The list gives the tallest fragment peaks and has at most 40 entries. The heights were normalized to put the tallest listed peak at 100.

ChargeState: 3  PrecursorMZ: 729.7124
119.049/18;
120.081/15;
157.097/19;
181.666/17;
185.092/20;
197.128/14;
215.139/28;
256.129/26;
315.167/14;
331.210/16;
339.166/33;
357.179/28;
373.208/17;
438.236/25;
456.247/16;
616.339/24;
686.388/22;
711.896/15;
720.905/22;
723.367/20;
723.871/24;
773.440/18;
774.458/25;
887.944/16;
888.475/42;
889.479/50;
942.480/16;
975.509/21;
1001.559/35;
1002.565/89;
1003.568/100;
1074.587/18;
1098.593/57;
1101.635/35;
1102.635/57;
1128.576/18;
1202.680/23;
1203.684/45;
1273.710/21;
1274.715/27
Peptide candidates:
- ELGLETVGFLMMAHTIAPEK (prob. 60%)
- something unlisted (prob. 40%)
Observed mass: 2186.115 Da
Peak annotations: 373.208: y3+; 1128.576: y10+; 723.367: y13++; 887.944: y16++; 215.139: a2+; 120.081: immonium F; 723.871: y13++ M+1
Likely interfering peptide: SPATVLDSILEGVR, 2+, precursor 728.90. Ions: 185.092: b2+; 256.129: b3+; 331.210: y3+; 357.179: b4+; 456.247: b5+; 888.475: y8+; 1001.559: y9+

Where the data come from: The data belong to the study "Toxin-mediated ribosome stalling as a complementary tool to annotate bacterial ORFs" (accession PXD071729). The sample originates from Mycobacterium tuberculosis H37Rv. The protease used was trypsin. Acquisition instrument: Orbitrap Eclipse.